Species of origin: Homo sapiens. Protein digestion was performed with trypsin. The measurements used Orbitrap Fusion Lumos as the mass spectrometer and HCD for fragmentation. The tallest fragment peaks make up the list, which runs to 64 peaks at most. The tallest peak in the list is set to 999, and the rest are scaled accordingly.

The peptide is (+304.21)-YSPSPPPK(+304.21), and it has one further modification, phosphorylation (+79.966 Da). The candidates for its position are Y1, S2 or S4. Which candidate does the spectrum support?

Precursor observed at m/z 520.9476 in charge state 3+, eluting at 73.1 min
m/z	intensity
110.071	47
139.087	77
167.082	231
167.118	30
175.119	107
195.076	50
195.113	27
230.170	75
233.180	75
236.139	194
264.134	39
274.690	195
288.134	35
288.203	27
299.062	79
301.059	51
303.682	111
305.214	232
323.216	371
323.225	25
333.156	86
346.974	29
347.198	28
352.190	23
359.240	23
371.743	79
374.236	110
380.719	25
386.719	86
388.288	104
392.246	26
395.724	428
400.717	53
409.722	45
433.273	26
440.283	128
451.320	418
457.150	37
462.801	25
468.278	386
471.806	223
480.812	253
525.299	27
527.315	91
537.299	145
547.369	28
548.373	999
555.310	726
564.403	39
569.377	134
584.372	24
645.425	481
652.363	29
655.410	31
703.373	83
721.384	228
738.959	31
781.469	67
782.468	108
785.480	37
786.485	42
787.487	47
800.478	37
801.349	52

The evidence from b2 at 555.310 and b3 at 652.363 fits S4 and not S2. The assignment to S4 agrees with b1 at 468.278, b2 at 555.310 and b3 at 652.363, while the assignment to Y1 does not. So it is S4: (+304.21)-YSPS(+79.97)PPPK(+304.21).

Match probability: 0.98
Peaks accounted for: internal PP-CO 167.12, internal PP 195.11, y2 2+ 274.69, tag ion 305.21, y3 2+ 323.22, y4 2+ 371.74, a1 440.28, y1 451.32, b1 468.28, a2 527.32, b2-H2O 537.30, y2 548.37, b2 555.31, y3 645.43, b3 652.36, b4-H3PO4 721.38, b4-H2O 801.35